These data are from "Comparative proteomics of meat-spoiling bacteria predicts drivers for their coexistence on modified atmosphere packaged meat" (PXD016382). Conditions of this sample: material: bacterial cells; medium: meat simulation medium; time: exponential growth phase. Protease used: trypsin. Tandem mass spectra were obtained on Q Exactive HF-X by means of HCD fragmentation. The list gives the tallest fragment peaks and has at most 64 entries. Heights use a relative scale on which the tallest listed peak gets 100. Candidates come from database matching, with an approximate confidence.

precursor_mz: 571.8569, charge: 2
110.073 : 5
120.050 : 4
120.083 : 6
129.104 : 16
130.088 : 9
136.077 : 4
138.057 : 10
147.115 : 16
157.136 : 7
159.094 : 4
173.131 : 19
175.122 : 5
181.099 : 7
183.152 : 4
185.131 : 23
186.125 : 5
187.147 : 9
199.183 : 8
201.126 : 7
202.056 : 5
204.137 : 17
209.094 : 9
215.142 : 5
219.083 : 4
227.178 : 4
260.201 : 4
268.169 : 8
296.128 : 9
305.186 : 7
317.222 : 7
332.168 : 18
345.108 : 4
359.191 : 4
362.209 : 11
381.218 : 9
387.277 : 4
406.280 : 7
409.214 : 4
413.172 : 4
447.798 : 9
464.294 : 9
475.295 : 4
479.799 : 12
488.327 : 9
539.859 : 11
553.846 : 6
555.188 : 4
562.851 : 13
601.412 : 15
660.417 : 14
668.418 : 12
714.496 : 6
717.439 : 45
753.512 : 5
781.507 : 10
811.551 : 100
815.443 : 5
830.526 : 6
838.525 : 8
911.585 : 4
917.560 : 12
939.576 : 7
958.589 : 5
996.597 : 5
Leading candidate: IAM(ox)PILTVLR
Confidence: highly likely
PTMs: oxidation on M3
Chemical formula: C52H95N13O13S
Theoretical neutral mass: 1141.6893 Da
Precursor mass error: +8.7 ppm
Matched intensity: 39%
Bonds covered: 7 of 9
Peak assignments:
| m/z | ion |
|---|---|
| 811.551 | y7 |
| 185.131 | b2 |
| 332.168 | b3 |
| 601.412 | y5 |
| 562.851 | prec-H2O 2+ |
| 479.799 | y8 2+ |
| 539.859 | prec-CH4SO 2+ |
| 488.327 | y4 |
| 447.798 | y8-CH4SO 2+ |
| 268.169 | b3-CH4SO |
| 157.136 | a2 |
| 406.280 | y7 2+ |
| 714.496 | y6 |
| 175.122 | y1 |
| 958.589 | y8 |
| 387.277 | y3 |